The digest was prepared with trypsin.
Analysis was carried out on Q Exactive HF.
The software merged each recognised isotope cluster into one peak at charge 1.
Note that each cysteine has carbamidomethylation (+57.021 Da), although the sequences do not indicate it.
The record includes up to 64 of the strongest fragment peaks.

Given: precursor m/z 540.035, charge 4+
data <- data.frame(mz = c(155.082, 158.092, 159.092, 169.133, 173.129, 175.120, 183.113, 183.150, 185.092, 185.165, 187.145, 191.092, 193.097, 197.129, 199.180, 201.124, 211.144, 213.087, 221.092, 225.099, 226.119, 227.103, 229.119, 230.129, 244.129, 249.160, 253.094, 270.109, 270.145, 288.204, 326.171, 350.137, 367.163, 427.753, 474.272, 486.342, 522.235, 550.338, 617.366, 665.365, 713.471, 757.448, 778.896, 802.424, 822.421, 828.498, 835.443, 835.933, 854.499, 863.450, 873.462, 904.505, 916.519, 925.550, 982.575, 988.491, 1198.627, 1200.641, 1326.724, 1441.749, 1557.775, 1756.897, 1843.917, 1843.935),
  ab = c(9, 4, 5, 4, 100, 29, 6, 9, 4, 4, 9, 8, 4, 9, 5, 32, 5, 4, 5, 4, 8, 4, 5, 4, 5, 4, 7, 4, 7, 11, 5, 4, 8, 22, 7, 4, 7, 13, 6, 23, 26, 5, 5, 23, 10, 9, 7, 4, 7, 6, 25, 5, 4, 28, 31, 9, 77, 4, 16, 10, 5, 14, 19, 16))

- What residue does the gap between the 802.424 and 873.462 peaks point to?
  The difference is 71.038, which corresponds to alanine (A), residue mass 71.037.

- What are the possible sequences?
  TVISSLDDKPLDAHDVYLR
Reliability: 99%

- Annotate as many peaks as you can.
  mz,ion
173.129,a2
1198.627,y10
201.124,b2
175.120,y1
873.462,y7
802.424,y6
665.365,y5
1843.917,y16
1326.724,y11
1756.897,y15
550.338,y4
288.204,y2
1441.749,y12
988.491,y8
183.150,int(PL-CO)
253.094,int(HD)
183.113,b2-H2O
778.896,y13 2+
326.171,int(PLD)
211.144,int(PL)
244.129,int(DK)
229.119,int(LD)
225.099,int(HD-CO)
158.092,y1-NH3

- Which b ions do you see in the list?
  b2.

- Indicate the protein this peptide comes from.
  2,3,4,5-tetrahydropyridine-2,6-dicarboxylate N-succinyltransferase (dapD, A0ABY3Z979), residues 92 to 110.

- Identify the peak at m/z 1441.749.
  Identity of m/z 1441.749: y12 - the last 12 residues (DKPLDAHDVYLR), charge 1+.